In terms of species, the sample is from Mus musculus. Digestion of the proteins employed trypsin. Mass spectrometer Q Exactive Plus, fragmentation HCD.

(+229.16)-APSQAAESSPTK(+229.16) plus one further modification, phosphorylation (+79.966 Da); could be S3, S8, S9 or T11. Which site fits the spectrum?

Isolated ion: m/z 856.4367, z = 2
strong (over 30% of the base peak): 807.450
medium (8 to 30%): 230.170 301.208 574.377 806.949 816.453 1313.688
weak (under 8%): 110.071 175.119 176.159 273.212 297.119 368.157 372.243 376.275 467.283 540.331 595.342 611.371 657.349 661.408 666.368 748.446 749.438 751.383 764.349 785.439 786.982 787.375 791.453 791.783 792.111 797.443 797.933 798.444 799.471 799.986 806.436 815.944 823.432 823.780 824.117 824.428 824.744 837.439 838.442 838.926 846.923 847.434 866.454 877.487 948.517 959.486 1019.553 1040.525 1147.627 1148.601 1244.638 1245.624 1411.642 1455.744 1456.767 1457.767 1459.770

S3 carries the modification: (+229.16)-APS(+79.97)QAAESSPTK(+229.16). Agreement with y5 at 748.446, y6 at 877.487 and y7 at 948.517 is found for S3 but not for S8. Supporting ion data: y4 at 661.408, y5 at 748.446 and y6 at 877.487. Fit: S3, not S9. The ions y3 at 574.377, y4 at 661.408 and y5 at 748.446 fit S3 and not T11.

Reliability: confident
Explained peaks: 376.275 y1 | 574.377 y3 | 661.408 y4 | 748.446 y5 | 877.487 y6 | 948.517 y7 | 1019.553 y8 | 1147.627 y9 | 1411.642 y11 | 301.208 b1 | 764.349 b5 | 1313.688 y11-H3PO4 | 657.349 y11-H3PO4++ | 467.283 b3-H3PO4 | 595.342 b4-H3PO4 | 666.368 b5-H3PO4 | 866.454 b7-H3PO4 | 1040.525 b9-H3PO4 | 273.212 a1 | 807.450 prec-H3PO4++ | 847.434 prec-H2O++ | 230.170 intact tag